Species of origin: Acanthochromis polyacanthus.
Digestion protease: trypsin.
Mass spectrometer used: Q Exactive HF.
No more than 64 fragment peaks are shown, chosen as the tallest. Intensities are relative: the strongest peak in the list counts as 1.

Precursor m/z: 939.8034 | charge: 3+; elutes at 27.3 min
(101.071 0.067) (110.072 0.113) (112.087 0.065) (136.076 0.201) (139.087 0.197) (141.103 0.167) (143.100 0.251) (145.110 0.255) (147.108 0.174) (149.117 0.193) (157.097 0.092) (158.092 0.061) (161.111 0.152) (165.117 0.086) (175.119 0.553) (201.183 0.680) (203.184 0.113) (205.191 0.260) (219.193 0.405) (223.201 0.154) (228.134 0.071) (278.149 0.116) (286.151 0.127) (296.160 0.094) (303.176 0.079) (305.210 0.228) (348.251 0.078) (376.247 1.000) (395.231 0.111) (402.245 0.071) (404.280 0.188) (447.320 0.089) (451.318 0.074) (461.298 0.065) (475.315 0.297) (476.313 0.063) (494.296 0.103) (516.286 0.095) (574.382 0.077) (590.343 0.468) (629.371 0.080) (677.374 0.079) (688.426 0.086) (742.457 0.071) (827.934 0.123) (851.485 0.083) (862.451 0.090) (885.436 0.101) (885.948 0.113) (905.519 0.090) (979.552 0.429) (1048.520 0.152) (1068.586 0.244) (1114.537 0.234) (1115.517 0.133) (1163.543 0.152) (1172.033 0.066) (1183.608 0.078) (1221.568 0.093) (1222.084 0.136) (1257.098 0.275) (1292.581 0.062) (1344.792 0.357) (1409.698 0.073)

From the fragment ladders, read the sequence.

With a charge of 3+, the precursor at m/z 939.8034 amounts to 2816.388 Da as a neutral molecule.

In the y series, reading runs from the C-terminus and begins at water plus a proton (19.018):
y1 175.119: +156.101 = R
y2 303.176: +128.057 = Q
y3 402.245: +99.069 = V
y4 516.286: +114.041 = N
y5 629.371: +113.085 = L/I
y6 742.457: +113.086 = L/I
y7 905.519: +163.062 = Y
y8 1068.586: +163.067 = Y
y9 1183.608: +115.022 = D
Spacing between the final y ion and MH+: 1633.79 = an unread stretch

b ions, from the N-terminus, starting at a proton (1.007):
b1 376.247: +375.240 = A with the terminal +304.21
b2 475.315: +99.068 = V
b3 590.343: +115.028 = D
b4 677.374: +87.031 = S
b6 862.451: +185.077 = a gap (could be A + N, or G + Q, in either order)
b(n) 1048.520: +186.069 = a gap (could be W, or A + D, or E + G, in either order)
b(n) 1163.543: +115.023 = D
b(n) 1292.581: +129.038 = E

The complement of y 1183.608 lies 342.21 from b 1292.581: an unread stretch

Partial sequence: [+304.2054]-AVDS(185.077 Da)(186.069 Da)DE(342.21 Da)DYYLLNVQR. Each L may be isoleucine.

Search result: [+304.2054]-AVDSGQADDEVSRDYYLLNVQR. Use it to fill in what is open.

GQ weighs 185.080, for the gap of 185.077.
AD weighs 186.064, for the gap of 186.069.
VSR weighs 342.202, for the gap of 342.21.
Peptide mass: 2816.388 Da (calculated).

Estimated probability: 99%
Labelled peaks: {"imm. Q": 101.071, "imm. R-NH3": 112.087, "imm. Y": 136.076, "y(1)-NH3": 158.092, "y(1)": 175.119, "int LN": 228.134, "y(2)-NH3": 286.151, "y(2)": 303.176, "intact tag": 305.210, "a(1)": 348.251, "b(1)": 376.247, "y(3)": 402.245, "a(2)": 447.320, "b(2)": 475.315, "y(4)": 516.286, "b(3)": 590.343, "y(5)": 629.371, "b(4)": 677.374, "y(6)": 742.457, "y(13)²⁺": 827.934, "b(6)": 862.451, "y(14)²⁺": 885.436, "y(7)": 905.519, "b(8)": 1048.520, "y(8)": 1068.586, "y(19)²⁺": 1114.537, "b(9)": 1163.543, "y(20)²⁺": 1172.033, "y(9)": 1183.608, "y(21)²⁺": 1221.568, "b(10)": 1292.581, "y(11)-NH3": 1409.698}
Looks chimeric with: [+304.2054]-VGINYQPPTVVPGGDLAK[+304.2054]VQR (3+), giving b(2) 461.298, b(3) 574.382, b(4) 688.426, b(5) 851.485, b(6) 979.552, y(10) 1344.792